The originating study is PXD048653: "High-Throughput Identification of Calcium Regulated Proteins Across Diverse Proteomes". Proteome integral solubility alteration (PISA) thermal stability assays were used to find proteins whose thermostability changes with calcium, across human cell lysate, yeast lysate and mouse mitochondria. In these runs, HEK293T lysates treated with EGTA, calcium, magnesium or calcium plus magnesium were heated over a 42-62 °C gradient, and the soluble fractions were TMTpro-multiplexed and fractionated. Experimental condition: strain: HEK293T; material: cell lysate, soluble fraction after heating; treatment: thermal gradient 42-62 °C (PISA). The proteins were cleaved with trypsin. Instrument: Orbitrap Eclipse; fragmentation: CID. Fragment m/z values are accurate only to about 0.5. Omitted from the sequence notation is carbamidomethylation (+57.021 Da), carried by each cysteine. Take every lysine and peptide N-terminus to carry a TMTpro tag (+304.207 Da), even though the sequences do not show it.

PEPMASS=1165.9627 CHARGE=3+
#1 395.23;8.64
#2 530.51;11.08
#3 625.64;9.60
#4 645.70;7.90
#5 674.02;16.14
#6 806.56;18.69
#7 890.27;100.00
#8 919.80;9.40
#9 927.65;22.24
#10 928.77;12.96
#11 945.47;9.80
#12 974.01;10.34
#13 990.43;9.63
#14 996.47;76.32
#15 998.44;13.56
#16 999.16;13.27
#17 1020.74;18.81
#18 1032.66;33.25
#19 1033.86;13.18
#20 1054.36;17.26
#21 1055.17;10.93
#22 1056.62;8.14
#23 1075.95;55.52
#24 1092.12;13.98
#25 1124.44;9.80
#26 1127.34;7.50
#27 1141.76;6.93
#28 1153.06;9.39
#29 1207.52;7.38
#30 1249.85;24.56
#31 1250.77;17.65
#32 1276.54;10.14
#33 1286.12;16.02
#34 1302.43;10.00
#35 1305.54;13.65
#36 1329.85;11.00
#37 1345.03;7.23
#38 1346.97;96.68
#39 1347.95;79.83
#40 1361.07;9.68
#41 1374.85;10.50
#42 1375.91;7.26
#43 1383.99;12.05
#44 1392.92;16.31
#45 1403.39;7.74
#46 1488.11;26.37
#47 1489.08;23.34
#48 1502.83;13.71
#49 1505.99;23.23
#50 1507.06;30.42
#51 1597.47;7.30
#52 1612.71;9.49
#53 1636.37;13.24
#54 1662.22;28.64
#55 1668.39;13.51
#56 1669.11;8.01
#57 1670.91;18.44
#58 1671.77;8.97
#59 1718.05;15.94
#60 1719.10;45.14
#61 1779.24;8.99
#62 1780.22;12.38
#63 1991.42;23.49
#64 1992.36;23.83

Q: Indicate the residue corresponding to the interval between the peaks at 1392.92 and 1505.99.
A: The gap comes to 113.07. The residue that fits is leucine or isoleucine (L/I), residue mass 113.08.

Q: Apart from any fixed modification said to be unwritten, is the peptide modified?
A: No, none to report.

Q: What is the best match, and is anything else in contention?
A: {"SQGNDILCLSLPDKPPPQPQQWNVR": "99%"}

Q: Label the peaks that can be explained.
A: y7 = 927.65, y10 +PPQ = 1249.85, y10++ = 625.64, y11 +P = 1346.97, y11++ = 674.02, y12 +K = 1779.24, y12++ = 890.27, y14++ +PD = 996.47, y17++ +LSL = 1153.06, y21++ = 1403.39, y22+++ +N = 974.01, b5 = 806.56, b6 +I = 919.80, b7 +L = 1032.66, b10 +CLS = 1392.92, b11 +L = 1505.99, b13 +PD = 1718.05, b14++ +K = 1075.95, b15++ +P = 1124.44, y11-NH3 = 1329.85, b10-H2O = 1374.85, b18-H2O++ = 1276.54, y7 isotope = 928.77, b7 isotope = 1033.86, y10 isotope = 1250.77, y11 isotope = 1347.95

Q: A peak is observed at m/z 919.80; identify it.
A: m/z 919.80 is due to b6, that is, the first 6 residues (SQGNDI), charge 1+.

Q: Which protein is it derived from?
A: Condensin-2 complex subunit D3 (NCAPD3, P42695), residues 1449 to 1473.